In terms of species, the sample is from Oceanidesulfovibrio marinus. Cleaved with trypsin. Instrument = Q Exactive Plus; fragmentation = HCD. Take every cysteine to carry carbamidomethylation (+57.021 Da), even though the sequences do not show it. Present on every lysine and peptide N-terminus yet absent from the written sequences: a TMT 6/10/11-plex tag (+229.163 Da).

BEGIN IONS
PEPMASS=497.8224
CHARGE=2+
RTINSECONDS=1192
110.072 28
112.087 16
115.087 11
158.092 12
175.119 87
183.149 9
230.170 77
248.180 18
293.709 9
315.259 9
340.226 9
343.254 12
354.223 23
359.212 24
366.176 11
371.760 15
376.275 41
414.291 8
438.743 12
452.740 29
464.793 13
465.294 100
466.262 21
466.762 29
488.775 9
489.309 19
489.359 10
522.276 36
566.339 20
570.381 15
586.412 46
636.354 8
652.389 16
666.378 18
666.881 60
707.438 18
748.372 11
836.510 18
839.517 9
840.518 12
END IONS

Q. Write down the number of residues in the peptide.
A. Residues: 7.

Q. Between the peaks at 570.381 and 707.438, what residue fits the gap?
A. Gap: 137.057 | Match: histidine (H) | Residue mass: 137.059

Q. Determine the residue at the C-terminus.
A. Arginine, symbol R.

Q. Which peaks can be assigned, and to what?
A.
175.119 → y1
230.170 → cleaved tag
110.072 → immonium H
354.223 → b5++
489.309 → parent-NH3++
707.438 → b5
112.087 → immonium R-NH3
652.389 → y6
570.381 → b4
343.254 → b1
158.092 → y1-NH3
315.259 → a1
414.291 → b2

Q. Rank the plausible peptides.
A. IAVGHIR
Conf.: 98%

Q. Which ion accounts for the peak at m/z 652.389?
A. The m/z 652.389 peak is y6, meaning the last 6 residues (AVGHIR), charge 1+.

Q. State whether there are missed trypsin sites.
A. There are none.